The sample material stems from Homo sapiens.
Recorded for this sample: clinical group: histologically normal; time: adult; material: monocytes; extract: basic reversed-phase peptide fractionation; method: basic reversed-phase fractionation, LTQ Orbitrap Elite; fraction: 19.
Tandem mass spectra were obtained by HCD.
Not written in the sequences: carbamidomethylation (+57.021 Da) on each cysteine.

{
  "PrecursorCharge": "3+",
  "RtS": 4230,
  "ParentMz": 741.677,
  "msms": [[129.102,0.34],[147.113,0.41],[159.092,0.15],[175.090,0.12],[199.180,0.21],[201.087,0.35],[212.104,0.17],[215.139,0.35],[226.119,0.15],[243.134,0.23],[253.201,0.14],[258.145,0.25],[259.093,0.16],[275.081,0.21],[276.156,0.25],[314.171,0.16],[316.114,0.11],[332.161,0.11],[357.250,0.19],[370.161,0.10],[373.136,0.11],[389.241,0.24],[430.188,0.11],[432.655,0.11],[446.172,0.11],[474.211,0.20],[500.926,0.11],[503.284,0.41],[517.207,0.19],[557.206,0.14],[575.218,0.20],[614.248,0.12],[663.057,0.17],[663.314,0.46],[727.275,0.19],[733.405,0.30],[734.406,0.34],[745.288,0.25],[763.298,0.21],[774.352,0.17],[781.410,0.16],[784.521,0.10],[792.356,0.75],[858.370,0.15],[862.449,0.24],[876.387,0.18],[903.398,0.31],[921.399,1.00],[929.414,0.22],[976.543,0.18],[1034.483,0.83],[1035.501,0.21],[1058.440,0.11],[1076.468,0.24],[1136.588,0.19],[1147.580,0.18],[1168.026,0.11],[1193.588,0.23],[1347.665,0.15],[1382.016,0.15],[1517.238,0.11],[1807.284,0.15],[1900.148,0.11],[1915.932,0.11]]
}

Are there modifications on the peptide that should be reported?
No, none to report.

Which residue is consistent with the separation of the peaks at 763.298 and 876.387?
The interval measures 113.089 and matches leucine or isoleucine (L/I), residue mass 113.084.

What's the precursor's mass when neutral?
By the relation M = (m/z − 1.00728) × 3, M is 2222.009 Da.

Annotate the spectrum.
129.102 y1-H2O, 147.113 y1, 175.090 a2, 201.087 internal-EA, 215.139 internal-TI, 243.134 internal-EI, 258.145 y2-H2O, 259.093 internal-EE, 275.081 internal-CGG, 276.156 y2, 314.171 internal-IAE, 316.114 internal-DEA, 332.161 y6(2+), 373.136 internal-AGDE, 389.241 y3, 503.284 y5, 557.206 b6-H2O, 575.218 b6, 663.314 y6, 745.288 b8-H2O, 763.298 b8, 774.352 y7-H2O, 792.356 y7, 858.370 b9-H2O, 876.387 b9, 903.398 y8-H2O, 921.399 y8, 929.414 b10-H2O, 1034.483 y9, 1058.440 b11-H2O, 1076.468 b11, 1147.580 y10, 1347.665 y12

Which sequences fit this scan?
MAGDEASTIAEIIEECGGLEK
Posterior probability: 98%